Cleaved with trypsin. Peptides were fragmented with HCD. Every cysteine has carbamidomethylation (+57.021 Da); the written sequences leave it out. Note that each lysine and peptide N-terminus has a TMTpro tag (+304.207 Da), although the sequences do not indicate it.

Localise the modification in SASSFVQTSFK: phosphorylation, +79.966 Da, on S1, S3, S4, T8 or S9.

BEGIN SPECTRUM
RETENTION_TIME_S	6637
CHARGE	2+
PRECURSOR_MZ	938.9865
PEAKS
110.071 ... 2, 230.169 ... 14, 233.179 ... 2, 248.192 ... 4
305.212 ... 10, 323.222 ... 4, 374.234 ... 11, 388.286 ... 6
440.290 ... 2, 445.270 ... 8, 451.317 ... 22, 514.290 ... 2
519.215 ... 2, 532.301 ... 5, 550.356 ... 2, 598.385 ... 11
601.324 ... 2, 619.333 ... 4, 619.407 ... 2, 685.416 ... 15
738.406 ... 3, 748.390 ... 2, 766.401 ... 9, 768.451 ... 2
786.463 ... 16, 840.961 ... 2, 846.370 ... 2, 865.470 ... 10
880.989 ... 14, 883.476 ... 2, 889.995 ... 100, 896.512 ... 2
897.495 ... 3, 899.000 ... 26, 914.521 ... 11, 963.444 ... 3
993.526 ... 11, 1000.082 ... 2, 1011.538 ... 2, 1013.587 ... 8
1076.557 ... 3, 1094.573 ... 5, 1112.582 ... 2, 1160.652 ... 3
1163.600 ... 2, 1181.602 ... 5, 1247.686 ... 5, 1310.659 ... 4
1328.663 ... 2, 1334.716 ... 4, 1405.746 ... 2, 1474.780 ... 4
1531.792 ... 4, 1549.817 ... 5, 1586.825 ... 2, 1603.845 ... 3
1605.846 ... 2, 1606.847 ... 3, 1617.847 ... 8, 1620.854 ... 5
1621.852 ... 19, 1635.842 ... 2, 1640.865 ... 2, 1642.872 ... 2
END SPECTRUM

The site is S1, that is, S[Phospho]ASSFVQTSFK. A fit to y9 at 1334.716 and y10 at 1405.746 is obtained with S1 and not with S3. Ion(s) y8 at 1247.686, y9 at 1334.716 and y10 at 1405.746: match for S1, no match for S4. What is seen for y4 at 786.463, y5 at 914.521 and y6 at 1013.587 fits S1 and does not fit T8.

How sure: 99%
Assigned peaks: whole tag (305.212); b2-H3PO4 (445.270); y1 (451.317); b3-H3PO4 (532.301); y2 (598.385); b4-H3PO4 (619.333); y3 (685.416); b5-H3PO4 (766.401); y4-H2O (768.451); y4 (786.463); b5-H2O (846.370); b6-H3PO4 (865.470); parent-H3PO4++ (889.995); y5-H2O (896.512); y5-NH3 (897.495); y5 (914.521); b6 (963.444); b7-H3PO4 (993.526); y6 (1013.587); b8-H3PO4 (1094.573); y7 (1160.652); b9-H3PO4 (1181.602); y8 (1247.686); b10-H3PO4 (1328.663); y9 (1334.716); y10 (1405.746)